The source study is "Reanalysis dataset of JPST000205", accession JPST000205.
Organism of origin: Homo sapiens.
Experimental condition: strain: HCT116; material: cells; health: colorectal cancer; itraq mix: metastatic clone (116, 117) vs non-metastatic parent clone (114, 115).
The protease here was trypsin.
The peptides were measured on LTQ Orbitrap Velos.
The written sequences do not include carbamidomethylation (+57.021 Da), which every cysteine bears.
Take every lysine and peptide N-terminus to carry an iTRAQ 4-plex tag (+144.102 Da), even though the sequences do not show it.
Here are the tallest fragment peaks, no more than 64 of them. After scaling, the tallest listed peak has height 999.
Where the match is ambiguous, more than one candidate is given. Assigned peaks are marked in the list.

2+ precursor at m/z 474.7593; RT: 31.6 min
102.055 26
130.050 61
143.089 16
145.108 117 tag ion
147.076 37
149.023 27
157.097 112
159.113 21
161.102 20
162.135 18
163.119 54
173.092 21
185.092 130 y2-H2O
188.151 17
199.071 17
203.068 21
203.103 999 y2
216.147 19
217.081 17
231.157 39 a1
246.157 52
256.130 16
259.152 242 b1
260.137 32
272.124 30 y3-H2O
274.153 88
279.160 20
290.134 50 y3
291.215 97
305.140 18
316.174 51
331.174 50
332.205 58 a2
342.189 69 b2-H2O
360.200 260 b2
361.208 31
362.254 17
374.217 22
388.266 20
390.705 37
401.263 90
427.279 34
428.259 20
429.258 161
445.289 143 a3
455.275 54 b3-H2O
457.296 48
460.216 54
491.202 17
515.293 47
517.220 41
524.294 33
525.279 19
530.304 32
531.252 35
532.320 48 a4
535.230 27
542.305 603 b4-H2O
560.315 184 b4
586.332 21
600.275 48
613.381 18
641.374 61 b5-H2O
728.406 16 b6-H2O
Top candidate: NTLSVSPS
Estimated confidence: 98%
Molecular formula: C37[13C]3H69N10[15N]O15; Precursor mass error: -0.5 ppm; Share of listed intensity explained: 63%; Bonds covered: 5 of 7; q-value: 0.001; From protein: Ral guanine nucleotide dissociation stimulator-like 3 (RGL3, Q3MIN7); Location: 703-710; Taxon: Homo sapiens; Order not shown by the fragments: L3-S4, P7-S8